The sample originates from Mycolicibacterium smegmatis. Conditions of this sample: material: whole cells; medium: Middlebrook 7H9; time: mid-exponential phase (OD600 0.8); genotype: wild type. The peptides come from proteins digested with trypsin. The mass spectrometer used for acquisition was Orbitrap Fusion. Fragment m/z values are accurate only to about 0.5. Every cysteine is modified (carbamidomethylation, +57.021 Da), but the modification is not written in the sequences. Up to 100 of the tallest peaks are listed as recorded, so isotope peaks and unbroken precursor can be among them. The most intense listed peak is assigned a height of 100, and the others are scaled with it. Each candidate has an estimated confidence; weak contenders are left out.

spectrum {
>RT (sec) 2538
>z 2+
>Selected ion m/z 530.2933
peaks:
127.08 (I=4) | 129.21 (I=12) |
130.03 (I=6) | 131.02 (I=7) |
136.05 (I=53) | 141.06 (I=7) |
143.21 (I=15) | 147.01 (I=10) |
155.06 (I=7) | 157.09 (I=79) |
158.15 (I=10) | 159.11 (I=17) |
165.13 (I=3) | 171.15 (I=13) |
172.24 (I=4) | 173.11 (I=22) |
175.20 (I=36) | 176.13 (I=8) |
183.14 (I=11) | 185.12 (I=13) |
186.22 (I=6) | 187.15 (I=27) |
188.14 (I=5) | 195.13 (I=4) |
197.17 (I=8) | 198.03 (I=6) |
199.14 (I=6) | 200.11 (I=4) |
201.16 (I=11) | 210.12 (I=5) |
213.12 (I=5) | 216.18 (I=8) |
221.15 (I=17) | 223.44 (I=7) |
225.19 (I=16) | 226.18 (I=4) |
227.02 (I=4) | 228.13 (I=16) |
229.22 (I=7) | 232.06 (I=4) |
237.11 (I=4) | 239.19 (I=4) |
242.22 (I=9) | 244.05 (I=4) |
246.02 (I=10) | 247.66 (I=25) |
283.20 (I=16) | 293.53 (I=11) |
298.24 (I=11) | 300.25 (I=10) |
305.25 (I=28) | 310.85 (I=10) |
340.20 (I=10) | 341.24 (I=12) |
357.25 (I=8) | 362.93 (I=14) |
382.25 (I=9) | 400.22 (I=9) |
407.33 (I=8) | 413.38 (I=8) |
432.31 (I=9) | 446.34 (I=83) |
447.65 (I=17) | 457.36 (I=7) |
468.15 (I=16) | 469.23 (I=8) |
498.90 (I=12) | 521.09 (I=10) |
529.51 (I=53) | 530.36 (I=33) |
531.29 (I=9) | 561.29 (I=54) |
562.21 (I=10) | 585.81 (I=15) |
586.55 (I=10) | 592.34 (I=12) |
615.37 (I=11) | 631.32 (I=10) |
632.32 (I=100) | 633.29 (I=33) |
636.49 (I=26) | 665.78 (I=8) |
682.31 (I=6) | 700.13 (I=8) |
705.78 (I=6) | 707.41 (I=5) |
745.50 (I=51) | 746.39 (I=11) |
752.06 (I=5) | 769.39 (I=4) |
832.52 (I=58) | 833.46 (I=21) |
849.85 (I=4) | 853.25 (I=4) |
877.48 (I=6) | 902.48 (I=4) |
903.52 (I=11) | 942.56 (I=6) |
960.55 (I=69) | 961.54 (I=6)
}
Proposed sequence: VGASLADSLAR (0.99)
Molecular formula: C44H78N14O16
Share of listed intensity explained: 44%
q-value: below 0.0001
Taxon: Mycolicibacterium smegmatis
Measured neutral mass: 1058.572 Da
Marked peaks: a(2)+ at 129.21 | b(2)+ at 157.09 | y(1)+ at 175.20 | b(3)-H2O+ at 210.12 | b(3)+ at 228.13 | y(3)-H2O+ at 341.24 | y(4)+ at 446.34 | y(5)+ at 561.29 | y(5)+ iso1 at 562.21 | y(6)-NH3+ at 615.37 | y(6)+ at 632.32 | y(6)+ iso1 at 633.29 | y(7)+ at 745.50 | y(7)+ iso1 at 746.39 | y(8)+ at 832.52 | y(8)+ iso1 at 833.46 | y(9)+ at 903.52 | y(10)-H2O+ at 942.56 | y(10)+ at 960.55 | y(10)+ iso1 at 961.54